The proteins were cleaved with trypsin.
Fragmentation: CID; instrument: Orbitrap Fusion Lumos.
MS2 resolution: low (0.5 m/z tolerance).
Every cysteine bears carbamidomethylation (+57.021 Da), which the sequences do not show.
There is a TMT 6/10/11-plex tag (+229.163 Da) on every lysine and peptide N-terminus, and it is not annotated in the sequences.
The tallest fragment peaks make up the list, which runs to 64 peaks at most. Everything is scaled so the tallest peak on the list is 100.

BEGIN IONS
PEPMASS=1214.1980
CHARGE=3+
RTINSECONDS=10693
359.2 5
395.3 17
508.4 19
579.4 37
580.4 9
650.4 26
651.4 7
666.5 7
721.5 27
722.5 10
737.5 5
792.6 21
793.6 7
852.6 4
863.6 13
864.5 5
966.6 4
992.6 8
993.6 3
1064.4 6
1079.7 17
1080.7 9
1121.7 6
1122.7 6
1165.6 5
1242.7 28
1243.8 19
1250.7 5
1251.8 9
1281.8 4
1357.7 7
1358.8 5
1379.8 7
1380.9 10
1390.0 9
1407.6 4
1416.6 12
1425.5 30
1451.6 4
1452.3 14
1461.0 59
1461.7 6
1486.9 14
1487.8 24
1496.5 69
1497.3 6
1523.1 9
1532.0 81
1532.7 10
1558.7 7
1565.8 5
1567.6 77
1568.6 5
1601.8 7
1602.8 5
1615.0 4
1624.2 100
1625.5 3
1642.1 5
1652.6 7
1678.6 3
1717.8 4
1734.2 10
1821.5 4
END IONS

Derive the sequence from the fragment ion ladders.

The precursor m/z of 1214.1980 at charge 3+ translates to a neutral mass of 3639.572 Da.

Starting from water plus a proton (19.018), the y series reads from the C-terminus:
y(n) 395.3: +376.3 = a gap, not read here
y(n) 508.4: +113.1 = L/I
y(n) 579.4: +71.0 = A
y(n) 650.4: +71.0 = A
y(n) 721.5: +71.1 = A
y(n) 792.6: +71.1 = A
y(n) 863.6: +71.0 = A
y(n) 992.6: +129.0 = E
y(n) 1121.7: +129.1 = E
y(n) 1250.7: +129.0 = E
y(n) 1379.8: +129.1 = E
y(n) 1565.8: +186.0 = a gap that may be W, or A + D, or E + G, or S + V (this step gives no order)
From the final y ion to the full peptide (MH+): 2074.8 = a gap, not read here

The b ladder begins at 1.007 (a proton) and is read from the N-terminus:
b1 359.2: +358.2 = E with the terminal +229.16
b(n) 666.5: +307.3 = a gap that may be C(+57.02) + F, or C(+57.02) + M(+15.99) (this step gives no order)
b(n) 737.5: +71.0 = A
b(n) 852.6: +115.1 = D
b(n) 966.6: +114.0 = N
b(n) 1079.7: +113.1 = L/I
b(n) 1242.7: +163.0 = Y
b(n) 1357.7: +115.0 = D
b(n) 1486.9: +129.2 = E
b(n) 1601.8: +114.9 = D

Joining the ladders at b 1601.8 and y 1565.8: 474.0 = a gap, not read here

Reading, N- to C-terminus: E{307.3}ADNLYDED{474.0}{186.0}EEEEAAAAAL{376.3} (unresolved stretches are given as masses). L = Leu or Ile.

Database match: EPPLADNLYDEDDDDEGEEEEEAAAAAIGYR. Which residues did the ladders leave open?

307.3 = PPL (calculated 307.190)
474.0 = DDDE (calculated 474.123)
186.0 = GE (calculated 186.064)
376.3 = GYR (calculated 376.186)
The peptide's calculated mass is 3639.570 Da.

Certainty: 0.99
Peak annotations:
1532.0,b26++
1567.6,b27++
1496.5,b25++
1461.0,b24++
579.4,y5+
1425.5,b23++
1242.7,b9+
721.5,y7+
650.4,y6+
792.6,y8+
1243.8,b9+ 13C
508.4,y4+
395.3,y3+
1079.7,b8+
1486.9,b11+
863.6,y9+
1380.9,b22-H2O++
722.5,y7+ 13C
1390.0,b22++
1080.7,b8+ 13C
1251.8,b20-H2O++
580.4,y5+ 13C
992.6,y10+
651.4,y6+ 13C
1357.7,b10+
793.6,y8+ 13C
666.5,b4+
1601.8,b12+
1379.8,y13+
1122.7,b18-H2O++
1121.7,y11+
1602.8,b12+ 13C
359.2,b1+
864.5,y9+ 13C
1250.7,y12+
737.5,b5+
1358.8,b10+ 13C
1565.8,y15+
1451.6,b24-H2O++
966.6,b7+
852.6,b6+
1281.8,y23++
993.6,y10+ 13C